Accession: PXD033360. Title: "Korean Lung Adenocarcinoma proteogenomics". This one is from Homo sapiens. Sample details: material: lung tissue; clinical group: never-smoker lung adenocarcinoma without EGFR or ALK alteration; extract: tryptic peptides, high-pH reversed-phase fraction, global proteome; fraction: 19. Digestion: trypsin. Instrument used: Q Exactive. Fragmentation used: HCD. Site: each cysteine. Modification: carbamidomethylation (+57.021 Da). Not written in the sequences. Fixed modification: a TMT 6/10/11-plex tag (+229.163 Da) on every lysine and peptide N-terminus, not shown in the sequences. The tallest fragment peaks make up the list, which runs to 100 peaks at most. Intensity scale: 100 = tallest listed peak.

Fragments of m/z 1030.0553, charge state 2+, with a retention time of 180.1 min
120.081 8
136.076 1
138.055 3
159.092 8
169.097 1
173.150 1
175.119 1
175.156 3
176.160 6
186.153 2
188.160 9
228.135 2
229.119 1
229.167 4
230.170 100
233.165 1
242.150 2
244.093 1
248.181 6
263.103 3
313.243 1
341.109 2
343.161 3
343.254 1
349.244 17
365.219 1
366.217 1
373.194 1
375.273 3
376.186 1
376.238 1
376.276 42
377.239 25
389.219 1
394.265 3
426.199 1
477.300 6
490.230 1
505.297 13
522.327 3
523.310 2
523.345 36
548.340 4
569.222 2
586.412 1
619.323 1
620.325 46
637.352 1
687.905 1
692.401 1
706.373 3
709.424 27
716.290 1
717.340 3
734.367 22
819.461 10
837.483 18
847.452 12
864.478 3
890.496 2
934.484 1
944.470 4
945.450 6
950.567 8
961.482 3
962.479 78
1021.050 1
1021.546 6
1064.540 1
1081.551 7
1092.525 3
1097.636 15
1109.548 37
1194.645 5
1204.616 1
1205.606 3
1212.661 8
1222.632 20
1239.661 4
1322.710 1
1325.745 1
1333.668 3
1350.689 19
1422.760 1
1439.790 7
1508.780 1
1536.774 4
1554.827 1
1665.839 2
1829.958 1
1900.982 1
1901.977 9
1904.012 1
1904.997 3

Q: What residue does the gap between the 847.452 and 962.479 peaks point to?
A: Here the gap is 115.027, a match for aspartate (D) with its residue mass of 115.027.

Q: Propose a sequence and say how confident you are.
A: FQDNLDFIQWFK
Match probability: 99%

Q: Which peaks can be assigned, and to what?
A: cleaved tag (230.170), b6 (962.479), b3 (620.325), y1 (376.276), b7 (1109.548), y2 (523.345), y3 (709.424), b1 (377.239), b4 (734.367), b8 (1222.632), b9 (1350.689), y4 (837.483), a1 (349.244), y6 (1097.636), b2 (505.297), b5 (847.452), a5 (819.461), y5 (950.567), Imm-F (120.081), y7 (1212.661), Imm-W (159.092), a7 (1081.551), y9 (1439.790), precursor-NH3++ (1021.546), b6-NH3 (945.450), a2 (477.300), y7-H2O (1194.645), b10 (1536.774), b6-H2O (944.470), b9-NH3 (1333.668), internal-DF (263.103), b7-NH3 (1092.525), internal-DNL (343.161), a4 (706.373), b8-NH3 (1205.606), b4-NH3 (717.340), internal-IQ (242.150), internal-NL (228.135), b11-H2O (1665.839), y10 (1554.827), precursor-H2O++ (1021.050), b8-H2O (1204.616), a6 (934.484), internal-LD (229.119), internal-QD (244.093), internal-NLDF (490.230), internal-LDF (376.186), y9-NH3 (1422.760), y8 (1325.745), internal-FIQ (389.219), a10 (1508.780), y3-NH3 (692.401)

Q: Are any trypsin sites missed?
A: No, none.

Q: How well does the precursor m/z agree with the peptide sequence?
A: The m/z should be 1030.0563 in theory, so the error is -1.0 ppm.